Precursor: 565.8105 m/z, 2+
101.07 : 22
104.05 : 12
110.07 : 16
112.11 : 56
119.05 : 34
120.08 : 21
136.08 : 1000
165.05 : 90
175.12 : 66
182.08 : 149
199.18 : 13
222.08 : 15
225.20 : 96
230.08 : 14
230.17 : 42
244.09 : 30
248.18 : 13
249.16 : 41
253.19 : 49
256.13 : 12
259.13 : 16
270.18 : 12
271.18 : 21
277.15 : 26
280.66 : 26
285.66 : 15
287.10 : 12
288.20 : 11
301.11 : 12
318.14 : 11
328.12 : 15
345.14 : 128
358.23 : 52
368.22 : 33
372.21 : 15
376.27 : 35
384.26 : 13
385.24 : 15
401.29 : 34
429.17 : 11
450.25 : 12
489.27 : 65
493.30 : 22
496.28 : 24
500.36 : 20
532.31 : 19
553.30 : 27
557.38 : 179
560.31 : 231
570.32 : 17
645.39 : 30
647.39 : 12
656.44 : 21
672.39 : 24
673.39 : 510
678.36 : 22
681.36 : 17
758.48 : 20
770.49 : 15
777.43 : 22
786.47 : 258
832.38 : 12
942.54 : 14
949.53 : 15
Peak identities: 182.08 [y1 +Y], 345.14 [y2 +Y], 358.23 [b1 +(+229.16)-Q], 489.27 [b2 +M], 560.31 [b3 +A], 673.39 [b4 +L], 786.47 [b5 +L], 949.53 [b6 +Y], 553.30 [y4-H2O], 532.31 [a3], 645.39 [a4], 758.48 [a5], 249.16 [internal LY-CO], 277.15 [internal LY], 101.07 [immonium Q], 104.05 [immonium M], 136.08 [immonium Y], 230.17 [intact tag]
Possible sequences:
- (+229.16)-QMALLYY, 98%
Elemental formula: C51[13C]4H84N9[15N]O13S; Mass error: +1.8 ppm; Explained intensity: 68%; Backbone bonds with an ion: 6 of 6; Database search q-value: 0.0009; Protein: Small ribosomal subunit protein bS18 (rpsR, A0A6P1ZH81); Taxon: Oceanidesulfovibrio marinus; Neutral mass: 1129.606 Da; Residues the ladder does not order: none

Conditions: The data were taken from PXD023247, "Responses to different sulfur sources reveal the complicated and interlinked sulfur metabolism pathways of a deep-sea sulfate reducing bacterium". Taxonomy: Oceanidesulfovibrio marinus. Sample details: run type: fraction series; strain: CS1; material: cells. Digestion: trypsin. Fragmentation by HCD; spectra measured on Q Exactive Plus.